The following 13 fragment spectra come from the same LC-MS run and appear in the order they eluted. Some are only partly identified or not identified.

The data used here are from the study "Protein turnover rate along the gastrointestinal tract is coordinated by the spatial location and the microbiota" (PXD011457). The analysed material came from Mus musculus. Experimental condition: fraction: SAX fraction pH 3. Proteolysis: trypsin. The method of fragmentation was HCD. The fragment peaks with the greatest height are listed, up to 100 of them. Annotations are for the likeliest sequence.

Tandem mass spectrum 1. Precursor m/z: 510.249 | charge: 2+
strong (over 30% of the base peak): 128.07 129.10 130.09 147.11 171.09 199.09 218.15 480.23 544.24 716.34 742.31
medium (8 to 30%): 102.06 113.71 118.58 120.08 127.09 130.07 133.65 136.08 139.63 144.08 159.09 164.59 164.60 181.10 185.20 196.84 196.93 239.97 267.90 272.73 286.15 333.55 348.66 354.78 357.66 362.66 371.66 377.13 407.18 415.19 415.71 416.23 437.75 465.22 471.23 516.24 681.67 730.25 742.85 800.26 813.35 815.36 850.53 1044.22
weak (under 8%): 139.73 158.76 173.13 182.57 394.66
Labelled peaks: no ion series assigned
Top hit: no reliable match

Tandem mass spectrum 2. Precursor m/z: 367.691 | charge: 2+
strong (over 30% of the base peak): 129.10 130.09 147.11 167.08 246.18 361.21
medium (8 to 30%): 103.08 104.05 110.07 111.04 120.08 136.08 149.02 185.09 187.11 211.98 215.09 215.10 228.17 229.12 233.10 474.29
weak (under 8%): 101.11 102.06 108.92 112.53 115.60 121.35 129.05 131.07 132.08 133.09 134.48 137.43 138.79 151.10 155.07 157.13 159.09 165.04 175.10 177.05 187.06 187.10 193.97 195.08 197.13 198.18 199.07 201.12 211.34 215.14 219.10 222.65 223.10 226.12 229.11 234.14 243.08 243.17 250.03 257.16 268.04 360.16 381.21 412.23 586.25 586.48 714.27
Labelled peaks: no ion series assigned
Top hit: no peptide assigned

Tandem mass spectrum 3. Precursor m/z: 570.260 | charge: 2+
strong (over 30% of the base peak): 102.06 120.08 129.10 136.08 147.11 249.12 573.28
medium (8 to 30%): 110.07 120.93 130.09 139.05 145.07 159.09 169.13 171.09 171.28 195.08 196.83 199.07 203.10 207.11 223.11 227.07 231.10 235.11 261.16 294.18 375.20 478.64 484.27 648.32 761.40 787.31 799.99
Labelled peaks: no ion series assigned
Top hit: no confident match

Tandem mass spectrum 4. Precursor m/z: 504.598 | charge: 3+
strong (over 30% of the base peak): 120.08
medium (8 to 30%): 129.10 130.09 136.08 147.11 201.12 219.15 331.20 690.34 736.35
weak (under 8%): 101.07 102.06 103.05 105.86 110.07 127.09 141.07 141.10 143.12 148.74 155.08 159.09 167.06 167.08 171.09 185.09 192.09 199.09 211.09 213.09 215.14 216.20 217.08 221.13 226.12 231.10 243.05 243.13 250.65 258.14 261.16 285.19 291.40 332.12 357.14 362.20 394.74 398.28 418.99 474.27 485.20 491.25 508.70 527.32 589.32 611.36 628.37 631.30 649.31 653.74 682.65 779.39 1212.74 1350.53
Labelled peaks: no ion series assigned
Top hit: not identified

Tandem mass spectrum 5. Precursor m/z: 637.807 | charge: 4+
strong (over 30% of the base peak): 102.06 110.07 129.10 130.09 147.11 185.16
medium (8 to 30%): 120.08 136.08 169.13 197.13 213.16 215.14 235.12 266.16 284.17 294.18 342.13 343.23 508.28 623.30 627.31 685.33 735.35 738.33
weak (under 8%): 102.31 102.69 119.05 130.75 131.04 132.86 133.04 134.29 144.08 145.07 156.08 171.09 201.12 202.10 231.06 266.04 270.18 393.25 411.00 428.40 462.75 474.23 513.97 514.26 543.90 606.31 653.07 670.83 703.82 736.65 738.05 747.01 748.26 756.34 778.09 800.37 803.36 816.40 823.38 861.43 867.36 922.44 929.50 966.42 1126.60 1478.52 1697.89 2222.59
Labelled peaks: 147.11 [y(1) +K] | 284.17 [y(2) +H] | 514.26 [y(4) +TE] | 685.33 [y(6) +GN] | 606.31 [y(10)++] | 670.83 [y(11)++ +E] | 735.35 [y(12)++ +E] | 747.01 [y(19)+++] | 213.16 [b(2) +LV] | 129.10 [y(1)-H2O] | 130.09 [y(1)-NH3] | 266.16 [y(2)-H2O] | 803.36 [b(14)-NH3++] | 185.16 [a(2)] | 294.18 [int(VPP)] | 393.25 [int(VPPV)] | 508.28 [int(PPVVD)] | 623.30 [int(PPVVDD)] | 102.06 [Imm-E] | 110.07 [Imm-H]
Top hit: LVPPVVDDDEEEERQIGNTEHK (0.90)

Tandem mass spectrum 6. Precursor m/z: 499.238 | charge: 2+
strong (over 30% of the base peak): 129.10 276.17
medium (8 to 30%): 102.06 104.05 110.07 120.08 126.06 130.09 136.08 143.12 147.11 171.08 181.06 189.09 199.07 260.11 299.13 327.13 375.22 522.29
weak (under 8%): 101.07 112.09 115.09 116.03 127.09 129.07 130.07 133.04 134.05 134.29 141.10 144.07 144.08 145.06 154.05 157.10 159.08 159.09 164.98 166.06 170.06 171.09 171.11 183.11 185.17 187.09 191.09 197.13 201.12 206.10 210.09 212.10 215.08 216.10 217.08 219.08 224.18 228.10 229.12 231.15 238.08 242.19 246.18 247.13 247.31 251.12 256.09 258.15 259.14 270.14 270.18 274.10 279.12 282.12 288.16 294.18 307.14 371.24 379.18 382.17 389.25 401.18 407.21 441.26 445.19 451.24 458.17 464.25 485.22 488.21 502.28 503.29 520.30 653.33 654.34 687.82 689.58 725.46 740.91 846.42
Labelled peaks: 134.05 [y(1) +D] | 247.13 [y(2) +L] | 375.22 [y(3) +K] | 522.29 [y(4) +F] | 653.33 [y(5) +M] | 217.08 [b(2) +ES] | 274.10 [b(3) +G] | 116.03 [y(1)-H2O] | 229.12 [y(2)-H2O] | 199.07 [b(2)-H2O] | 256.09 [b(3)-H2O] | 327.13 [b(4)-H2O] | 458.17 [b(5)-H2O] | 846.42 [b(8)-H2O] | 102.06 [a(1)] | 189.09 [a(2)] | 216.10 [int(SGA)] | 260.11 [int(GAM)] | 389.25 [int(FKL)] | 407.21 [int(MFK)] | 520.30 [int(MFKL)] | 104.05 [Imm-M] | 120.08 [Imm-F]
Top hit: ESGAMFKLD (0.98)

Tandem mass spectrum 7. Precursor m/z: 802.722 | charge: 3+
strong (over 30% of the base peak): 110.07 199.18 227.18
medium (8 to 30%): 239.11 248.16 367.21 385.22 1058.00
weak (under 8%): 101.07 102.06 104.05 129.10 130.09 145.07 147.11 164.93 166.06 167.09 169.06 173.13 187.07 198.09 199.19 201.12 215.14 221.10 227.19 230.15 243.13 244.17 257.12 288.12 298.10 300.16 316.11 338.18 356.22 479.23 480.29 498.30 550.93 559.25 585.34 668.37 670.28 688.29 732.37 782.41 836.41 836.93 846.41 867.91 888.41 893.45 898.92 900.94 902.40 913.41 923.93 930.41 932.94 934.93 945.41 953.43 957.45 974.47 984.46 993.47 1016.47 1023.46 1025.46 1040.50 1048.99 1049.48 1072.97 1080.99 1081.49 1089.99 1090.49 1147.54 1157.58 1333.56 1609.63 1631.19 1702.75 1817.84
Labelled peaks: no ion series assigned
Top hit: unknown
Part of the spectrum fits: LLEGEESRLESGMQNM[+15.9949]SIHTK (3+, m/z 802.39): 147.11 [y(1)] | 227.18 [b(2)] | 248.16 [y(2)] | 356.22 [b(3)] | 385.22 [y(3)] | 498.30 [y(4)] | 585.34 [y(5)] | 732.37 [y(6)] | 846.41 [y(7)] | 974.47 [y(8)]

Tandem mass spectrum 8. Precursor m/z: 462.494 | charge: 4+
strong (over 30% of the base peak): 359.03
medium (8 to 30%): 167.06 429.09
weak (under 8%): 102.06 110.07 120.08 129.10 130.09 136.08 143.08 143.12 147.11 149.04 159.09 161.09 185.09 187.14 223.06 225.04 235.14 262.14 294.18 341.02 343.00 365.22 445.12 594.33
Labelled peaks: no ion series assigned
Top hit: unassigned

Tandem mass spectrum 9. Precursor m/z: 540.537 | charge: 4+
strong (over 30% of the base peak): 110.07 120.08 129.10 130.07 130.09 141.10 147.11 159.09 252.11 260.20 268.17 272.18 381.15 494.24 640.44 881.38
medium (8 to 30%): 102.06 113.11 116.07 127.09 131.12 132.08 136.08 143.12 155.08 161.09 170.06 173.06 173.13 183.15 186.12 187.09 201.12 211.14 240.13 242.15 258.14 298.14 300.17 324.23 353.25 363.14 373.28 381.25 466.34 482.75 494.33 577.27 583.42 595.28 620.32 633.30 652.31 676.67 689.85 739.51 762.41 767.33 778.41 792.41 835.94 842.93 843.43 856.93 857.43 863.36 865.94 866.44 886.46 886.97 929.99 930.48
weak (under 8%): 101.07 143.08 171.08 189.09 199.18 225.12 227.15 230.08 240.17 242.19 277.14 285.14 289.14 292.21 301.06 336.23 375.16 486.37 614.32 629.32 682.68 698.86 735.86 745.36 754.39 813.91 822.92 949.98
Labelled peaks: no ion series assigned
Top hit: no reliable match

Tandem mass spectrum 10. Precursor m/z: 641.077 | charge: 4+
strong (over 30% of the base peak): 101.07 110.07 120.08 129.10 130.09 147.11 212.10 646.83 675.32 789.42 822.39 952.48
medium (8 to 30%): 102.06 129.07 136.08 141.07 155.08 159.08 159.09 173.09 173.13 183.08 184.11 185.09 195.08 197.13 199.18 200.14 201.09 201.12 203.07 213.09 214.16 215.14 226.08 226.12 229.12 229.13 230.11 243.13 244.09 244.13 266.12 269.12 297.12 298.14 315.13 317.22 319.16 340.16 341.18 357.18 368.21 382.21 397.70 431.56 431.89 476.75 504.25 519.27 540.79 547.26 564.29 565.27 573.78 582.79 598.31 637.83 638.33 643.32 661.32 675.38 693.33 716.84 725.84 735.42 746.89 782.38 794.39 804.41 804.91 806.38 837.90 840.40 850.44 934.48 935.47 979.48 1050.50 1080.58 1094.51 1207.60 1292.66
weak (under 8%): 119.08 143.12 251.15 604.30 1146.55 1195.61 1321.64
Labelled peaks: no ion series assigned
Top hit: unidentified
Part of the spectrum fits: AGTQIENIDEDFRDGLK (3+, m/z 640.98): 129.07 [b(2)] | 147.11 [y(1)] | 230.11 [b(3)] | 317.22 [y(3)] | 735.42 [y(6)] | 850.44 [y(7)] | 979.48 [y(8)] | 1094.51 [y(9)] | 1207.60 [y(10)] | 1321.64 [y(11)]

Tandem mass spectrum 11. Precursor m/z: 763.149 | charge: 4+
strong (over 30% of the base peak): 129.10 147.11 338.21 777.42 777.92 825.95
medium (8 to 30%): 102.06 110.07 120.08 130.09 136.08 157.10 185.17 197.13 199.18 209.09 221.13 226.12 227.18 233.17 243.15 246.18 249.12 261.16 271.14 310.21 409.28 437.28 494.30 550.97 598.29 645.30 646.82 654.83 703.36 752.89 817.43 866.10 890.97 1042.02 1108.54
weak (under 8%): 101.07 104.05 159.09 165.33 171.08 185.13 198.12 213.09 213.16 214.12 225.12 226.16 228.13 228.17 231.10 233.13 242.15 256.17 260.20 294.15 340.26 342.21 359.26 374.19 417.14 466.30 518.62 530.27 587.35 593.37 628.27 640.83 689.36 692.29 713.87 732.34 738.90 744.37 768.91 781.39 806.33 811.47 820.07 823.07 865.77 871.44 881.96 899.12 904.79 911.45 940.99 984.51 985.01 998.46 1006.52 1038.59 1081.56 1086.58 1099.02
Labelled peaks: no ion series assigned
Top hit: no confident match

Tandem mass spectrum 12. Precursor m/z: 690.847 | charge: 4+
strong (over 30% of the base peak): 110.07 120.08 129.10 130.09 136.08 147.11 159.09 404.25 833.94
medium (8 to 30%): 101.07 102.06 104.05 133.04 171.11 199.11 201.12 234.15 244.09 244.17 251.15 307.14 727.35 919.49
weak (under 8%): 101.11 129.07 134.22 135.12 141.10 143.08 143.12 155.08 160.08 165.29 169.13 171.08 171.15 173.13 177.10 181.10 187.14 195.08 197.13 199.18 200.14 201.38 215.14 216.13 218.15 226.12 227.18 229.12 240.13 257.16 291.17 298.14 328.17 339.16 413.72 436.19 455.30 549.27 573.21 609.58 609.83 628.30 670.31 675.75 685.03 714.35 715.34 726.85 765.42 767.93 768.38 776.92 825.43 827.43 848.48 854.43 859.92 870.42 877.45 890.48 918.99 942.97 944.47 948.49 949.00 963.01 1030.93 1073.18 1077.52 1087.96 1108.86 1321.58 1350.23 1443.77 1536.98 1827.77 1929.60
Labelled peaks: 147.11 [y(1) +K] | 307.14 [y(2) +C[+57.0215]] | 436.19 [y(3) +E] | 549.27 [y(4) +L] | 877.45 [y(7) +SQL] | 1077.52 [y(9) +AE] | 854.43 [b(7)] | 714.35 [b(12)++] | 129.10 [y(1)-H2O] | 130.09 [y(1)-NH3] | 101.07 [Imm-Q] | 101.11 [Imm-K] | 102.06 [Imm-E] | 104.05 [Imm-M] | 110.07 [Imm-H] | 133.04 [Imm-C(cam)]
Top hit: MTSIRQHLEETTQKAESQLLEC[+57.0215]K (0.90)

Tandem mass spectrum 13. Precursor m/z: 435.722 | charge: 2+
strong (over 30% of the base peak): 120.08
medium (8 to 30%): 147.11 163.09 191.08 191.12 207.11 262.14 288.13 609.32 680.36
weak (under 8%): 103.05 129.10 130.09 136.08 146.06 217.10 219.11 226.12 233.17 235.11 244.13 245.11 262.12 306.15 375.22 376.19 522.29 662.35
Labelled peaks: 147.11 [y(1) +K] | 262.14 [y(2) +D] | 375.22 [y(3) +I] | 219.11 [b(2) +FA] | 129.10 [y(1)-H2O] | 130.09 [y(1)-NH3] | 244.13 [y(2)-H2O] | 245.11 [y(2)-NH3] | 191.12 [a(2)] | 120.08 [Imm-F] | 136.08 [Imm-Y]
Top hit: FANYIDK (0.60)